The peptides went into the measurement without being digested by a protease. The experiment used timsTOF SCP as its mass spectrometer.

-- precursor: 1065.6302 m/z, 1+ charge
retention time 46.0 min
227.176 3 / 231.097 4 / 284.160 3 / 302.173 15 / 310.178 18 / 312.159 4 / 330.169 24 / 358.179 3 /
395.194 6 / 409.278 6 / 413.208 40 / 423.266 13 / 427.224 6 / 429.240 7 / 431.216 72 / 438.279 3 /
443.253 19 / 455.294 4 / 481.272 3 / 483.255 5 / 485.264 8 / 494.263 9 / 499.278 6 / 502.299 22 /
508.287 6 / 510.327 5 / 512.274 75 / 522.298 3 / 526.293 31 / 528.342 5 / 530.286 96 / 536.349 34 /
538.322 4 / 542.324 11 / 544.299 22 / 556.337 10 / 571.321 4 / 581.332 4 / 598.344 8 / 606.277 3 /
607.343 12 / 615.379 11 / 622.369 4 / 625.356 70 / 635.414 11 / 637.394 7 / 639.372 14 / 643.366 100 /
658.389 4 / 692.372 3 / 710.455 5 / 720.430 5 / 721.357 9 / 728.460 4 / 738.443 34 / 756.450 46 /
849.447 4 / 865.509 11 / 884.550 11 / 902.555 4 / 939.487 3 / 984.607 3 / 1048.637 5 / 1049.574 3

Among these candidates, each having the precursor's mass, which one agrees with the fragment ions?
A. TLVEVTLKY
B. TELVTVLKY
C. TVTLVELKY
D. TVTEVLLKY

Best fit: D

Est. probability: 0.99
Identified fragments:
227.176	internal LL
231.097	internal TE
302.173	b(3)
310.178	y(2)
312.159	internal VTE-18
330.169	internal VTE
413.208	b(4)-18
423.266	y(3)
429.240	internal VTEV
431.216	b(4)
443.253	internal TEVL
455.294	internal EVLL
512.274	b(5)-18
530.286	b(5)
536.349	y(4)
615.379	a(6)
625.356	b(6)-18
635.414	y(5)
643.366	b(6)
728.460	a(7)
738.443	b(7)-18
756.450	b(7)
865.509	y(7)
884.550	b(8)